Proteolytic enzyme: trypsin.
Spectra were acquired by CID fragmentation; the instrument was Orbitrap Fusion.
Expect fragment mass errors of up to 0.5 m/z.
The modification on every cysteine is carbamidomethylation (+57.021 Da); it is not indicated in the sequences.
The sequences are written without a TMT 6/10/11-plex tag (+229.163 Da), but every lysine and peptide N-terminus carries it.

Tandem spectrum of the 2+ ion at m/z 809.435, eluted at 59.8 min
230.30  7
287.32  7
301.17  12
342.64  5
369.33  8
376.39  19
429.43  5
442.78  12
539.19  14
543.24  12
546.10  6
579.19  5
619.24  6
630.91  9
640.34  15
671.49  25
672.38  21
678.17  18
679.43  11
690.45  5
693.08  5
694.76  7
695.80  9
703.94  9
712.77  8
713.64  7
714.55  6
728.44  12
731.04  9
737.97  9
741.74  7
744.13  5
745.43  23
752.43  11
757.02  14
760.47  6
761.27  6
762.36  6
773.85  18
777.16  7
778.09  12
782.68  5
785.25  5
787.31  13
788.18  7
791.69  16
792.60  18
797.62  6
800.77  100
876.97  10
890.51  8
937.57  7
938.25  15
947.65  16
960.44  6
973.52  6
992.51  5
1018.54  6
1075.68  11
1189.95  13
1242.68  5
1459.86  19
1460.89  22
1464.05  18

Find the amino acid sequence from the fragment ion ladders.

The precursor appears at m/z 809.435 with charge 2+; its neutral mass is 1616.855 Da.

Reading the y ions from the C-terminus, with water plus a proton (19.018) as the start:
y1 376.39: +357.37 = K(+229.16)
y2 539.19: +162.80 = Y
y3 640.34: +101.15 = T
y5 890.51: +250.17 = possibly H + L/I, or S + Y (order not shown)
y6 947.65: +57.14 = G
y7 1018.54: +70.89 = A
y8 1075.68: +57.14 = G
Last y -> MH+ (whole peptide): 542.18 = unidentified residues

Take a proton (1.007) as the start and read the b series from the N-terminus:
b1 301.17: +300.16 = A with the terminal +229.16
b2 429.43: +128.26 = Q
b3 543.24: +113.81 = N
b 671.49: +128.25 = possibly Q, or A + G (order not shown)
b 728.44: +56.95 = G
b 1242.68: +514.24 = unidentified residues
Taking water and the last b ion from MH+ leaves 357.17 = K(+229.16)

Reading, N- to C-terminus: AQNGAG(250.17 Da)TYK (unresolved stretches are given as masses).

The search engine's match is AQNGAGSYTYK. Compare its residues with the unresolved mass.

250.17 = SY (calculated 250.095)
Calculated mass 1616.856 Da; observed 1616.855 Da.

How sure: high
Peak annotations:
b1: 301.17
y1: 376.39
b2: 429.43
y2: 539.19
b3: 543.24
y3: 640.34
b5: 671.49
b6: 728.44
b7-H2O: 797.62
precursor-H2O 2+: 800.77
y5: 890.51
y6: 947.65
b8-H2O: 960.44
y7: 1018.54
y8: 1075.68
b10: 1242.68